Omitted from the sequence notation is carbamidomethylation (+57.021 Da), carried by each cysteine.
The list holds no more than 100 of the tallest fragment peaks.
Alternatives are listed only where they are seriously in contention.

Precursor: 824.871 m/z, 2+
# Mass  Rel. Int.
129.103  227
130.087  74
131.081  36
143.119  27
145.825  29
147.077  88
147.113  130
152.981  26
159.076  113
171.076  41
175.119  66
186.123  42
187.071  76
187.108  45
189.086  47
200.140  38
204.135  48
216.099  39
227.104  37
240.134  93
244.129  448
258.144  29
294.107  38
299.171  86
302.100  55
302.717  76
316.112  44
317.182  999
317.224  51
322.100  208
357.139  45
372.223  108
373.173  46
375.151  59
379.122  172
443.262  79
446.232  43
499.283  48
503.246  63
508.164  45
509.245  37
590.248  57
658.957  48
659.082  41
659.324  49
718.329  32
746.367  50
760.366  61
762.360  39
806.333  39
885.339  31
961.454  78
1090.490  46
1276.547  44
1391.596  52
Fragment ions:
  147.077 y1 +Q
  244.129 y2 +P
  372.223 y3 +K
  443.262 y4 +A
  659.324 y6 +TD
  746.367 y7 +S
  961.454 y9 +SQ
  1090.490 y10 +E
  1276.547 y12 +GE
  1391.596 y13 +D
  159.076 b2 +AS
  258.144 b3 +V
  373.173 b4 +D
  227.104 y2-NH3
  240.134 b3-H2O
  131.081 a2
  302.100 DGE internal
  316.112 GEE internal
  375.151 STDA internal
ID: ASVDGEESQSTDAKPQ
Probability correct: 99%
PTMs: none | Elemental formula: C65H105N19O31 | Bond coverage: 11 of 15 | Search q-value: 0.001 | Protein: CSD domain-containing protein (cey-2, P91306) | Position in protein: 162-177 | Precursor neutral mass: 1647.727 Da | Specificity: one end was not made by the enzyme | Order taken from the database: A1-S2, G5-E6, S8-Q9, T11-D12

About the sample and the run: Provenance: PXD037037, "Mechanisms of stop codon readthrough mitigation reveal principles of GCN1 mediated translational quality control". Species listed for the study: Caenorhabditis elegans and Homo sapiens. Proteins were subjected to digestion with trypsin. Spectra were acquired by HCD fragmentation; the instrument was Q Exactive HF.